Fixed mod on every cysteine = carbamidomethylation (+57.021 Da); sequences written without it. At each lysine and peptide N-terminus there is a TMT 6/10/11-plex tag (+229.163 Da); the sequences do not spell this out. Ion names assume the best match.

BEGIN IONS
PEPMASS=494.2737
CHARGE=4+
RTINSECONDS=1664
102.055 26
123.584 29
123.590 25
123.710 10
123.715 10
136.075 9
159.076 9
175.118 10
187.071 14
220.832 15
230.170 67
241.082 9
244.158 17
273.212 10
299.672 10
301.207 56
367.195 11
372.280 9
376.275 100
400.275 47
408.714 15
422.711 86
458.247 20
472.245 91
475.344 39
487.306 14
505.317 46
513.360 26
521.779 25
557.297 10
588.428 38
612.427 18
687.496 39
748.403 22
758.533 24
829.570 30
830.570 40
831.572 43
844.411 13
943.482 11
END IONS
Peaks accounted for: 102.055 Imm-E, 136.075 Imm-Y, 159.076 internal AD-CO, 187.071 internal AD, 230.170 tag ion, 244.158 y2-H2O++, 376.275 y1+, 422.711 b5++, 472.245 b6++, 487.306 y2-H2O+, 505.317 y2+, 521.779 b7++, 557.297 b8++, 748.403 y5+, 844.411 b5+, 943.482 b6+
Suggested sequence: HYADQVVAIGGEEK (0.99)
Calculated monoisotopic mass: 1973.0624 Da | Matched intensity: 49% | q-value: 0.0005 | Protein: Threonine synthase (thrC, A0A6P1ZHD2) | Protein positions: 333-346 | Species: Oceanidesulfovibrio marinus | Order not shown by the fragments: H1-Q5, G10-E12

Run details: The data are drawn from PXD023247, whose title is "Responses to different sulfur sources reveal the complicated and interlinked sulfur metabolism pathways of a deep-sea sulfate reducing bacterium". The sample originates from Oceanidesulfovibrio marinus. Digestion was done with trypsin. MS2 spectra: HCD, acquired on Q Exactive Plus.